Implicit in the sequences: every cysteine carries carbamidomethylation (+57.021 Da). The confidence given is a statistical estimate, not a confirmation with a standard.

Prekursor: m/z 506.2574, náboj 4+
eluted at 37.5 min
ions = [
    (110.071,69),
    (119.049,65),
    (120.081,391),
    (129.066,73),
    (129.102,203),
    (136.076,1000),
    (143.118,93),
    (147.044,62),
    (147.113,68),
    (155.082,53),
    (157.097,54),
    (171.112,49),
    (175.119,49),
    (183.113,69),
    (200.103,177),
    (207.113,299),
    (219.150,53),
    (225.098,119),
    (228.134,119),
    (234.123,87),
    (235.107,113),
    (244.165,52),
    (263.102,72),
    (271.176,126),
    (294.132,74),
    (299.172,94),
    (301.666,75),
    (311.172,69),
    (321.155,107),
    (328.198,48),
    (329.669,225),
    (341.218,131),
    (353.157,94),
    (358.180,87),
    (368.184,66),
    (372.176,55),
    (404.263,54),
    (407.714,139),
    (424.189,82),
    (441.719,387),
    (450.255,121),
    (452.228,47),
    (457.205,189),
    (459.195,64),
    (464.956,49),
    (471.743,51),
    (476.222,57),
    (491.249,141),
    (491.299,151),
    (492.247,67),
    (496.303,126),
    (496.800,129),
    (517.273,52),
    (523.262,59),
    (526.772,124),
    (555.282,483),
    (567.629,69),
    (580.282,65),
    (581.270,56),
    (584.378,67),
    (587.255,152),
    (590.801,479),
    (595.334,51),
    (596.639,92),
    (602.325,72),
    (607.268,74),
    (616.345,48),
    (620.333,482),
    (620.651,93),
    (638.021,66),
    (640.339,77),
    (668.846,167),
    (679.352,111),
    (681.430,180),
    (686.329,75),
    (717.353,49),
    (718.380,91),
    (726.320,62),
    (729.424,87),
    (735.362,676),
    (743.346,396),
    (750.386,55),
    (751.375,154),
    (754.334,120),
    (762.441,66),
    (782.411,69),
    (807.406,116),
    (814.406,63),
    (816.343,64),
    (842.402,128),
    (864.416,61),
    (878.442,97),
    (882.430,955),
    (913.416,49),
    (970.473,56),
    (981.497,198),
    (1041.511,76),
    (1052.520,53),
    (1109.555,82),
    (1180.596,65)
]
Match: YASHQVGVAGAVFDESTRK 99%
Modified residues: none; Chemical formula: C88H136N26O29; Monoisotopic mass: 2020.9967 Da; Precursor error: +1.9 ppm; Share of listed intensity explained: 69%; Backbone bonds with an ion: 16 of 18; Protein match: Nucleoside diphosphate-linked moiety X motif 6 (NUDT6, P53370); Neutral mass: 2021.000 Da; Stretches of unproven order: Y1-A2, T17-R18
Interpreted peaks:
y1 +K	147.113
y3 +TR	404.263
y4 +S	491.299
y5 +E	620.333
y6 +D	735.362
y6²⁺	368.184
y7 +F	882.430
y7²⁺	441.719
y8 +V	981.497
y8²⁺	491.249
y9²⁺ +A	526.772
y10 +G	1109.555
y10²⁺	555.282
y11 +A	1180.596
y11²⁺	590.801
y12²⁺ +V	640.339
y13²⁺ +G	668.846
y14²⁺ +V	718.380
y15²⁺ +Q	782.411
y16³⁺ +H	567.629
y17³⁺ +S	596.639
b2 +YA	235.107
b4 +SH	459.195
b5 +Q	587.255
b5²⁺	294.132
b6 +V	686.329
b7 +G	743.346
b7²⁺	372.176
b10 +VAG	970.473
b11 +A	1041.511
y1-H2O	129.102
y5-H2O	602.325
y5-H2O²⁺	301.666
y6-H2O	717.353
y7-H2O	864.416
b7-NH3	726.320
a2	207.113
internal AG	129.066
internal VA-CO	143.118
internal VG	157.097
internal VA	171.112
internal AGA	200.103
internal SH	225.098
internal QV	228.134
internal FD	263.102
internal VAGA	299.172
internal SHQ	353.157
internal SHQV	452.228
H immonium	110.071
F immonium	120.081
Y immonium	136.076

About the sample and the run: Source organism: Homo sapiens. MS/MS fragmentation: HCD.